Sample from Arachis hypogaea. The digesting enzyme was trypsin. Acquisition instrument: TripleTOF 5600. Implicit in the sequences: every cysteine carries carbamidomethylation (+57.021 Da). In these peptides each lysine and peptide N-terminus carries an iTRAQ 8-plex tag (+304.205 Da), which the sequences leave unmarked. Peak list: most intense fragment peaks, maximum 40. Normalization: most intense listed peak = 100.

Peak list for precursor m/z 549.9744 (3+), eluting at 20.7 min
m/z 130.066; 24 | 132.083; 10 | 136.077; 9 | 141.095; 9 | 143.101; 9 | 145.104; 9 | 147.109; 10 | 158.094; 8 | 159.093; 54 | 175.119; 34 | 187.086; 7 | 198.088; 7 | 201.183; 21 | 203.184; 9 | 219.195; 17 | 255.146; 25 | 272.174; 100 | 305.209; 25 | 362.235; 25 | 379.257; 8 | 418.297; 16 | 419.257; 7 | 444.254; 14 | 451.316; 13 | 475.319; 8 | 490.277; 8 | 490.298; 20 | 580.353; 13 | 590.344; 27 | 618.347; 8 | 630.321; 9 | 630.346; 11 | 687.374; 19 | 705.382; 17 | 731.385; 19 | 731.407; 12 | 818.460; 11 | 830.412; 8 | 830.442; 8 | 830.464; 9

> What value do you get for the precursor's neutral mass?
From (m/z − 1.00728) × 3 we get 1646.901 Da.

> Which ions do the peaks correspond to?
y1 = 175.119 | y2 = 272.174 | y4 = 444.254 | y5 = 630.346 | y6 = 731.385 | y7 = 830.442 | b1 = 362.235 | b2 = 490.298 | b3 = 618.347 | b4 = 705.382 | b5 = 818.460 | y1-17 = 158.094 | y2-17 = 255.146 | b4-18 = 687.374 | immonium W = 159.093

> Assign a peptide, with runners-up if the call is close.
GQQSLVTWATPR (99%)

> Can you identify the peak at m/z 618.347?
Peak at m/z 618.347, assigned b3: the first 3 residues (GQQ), charge 1+.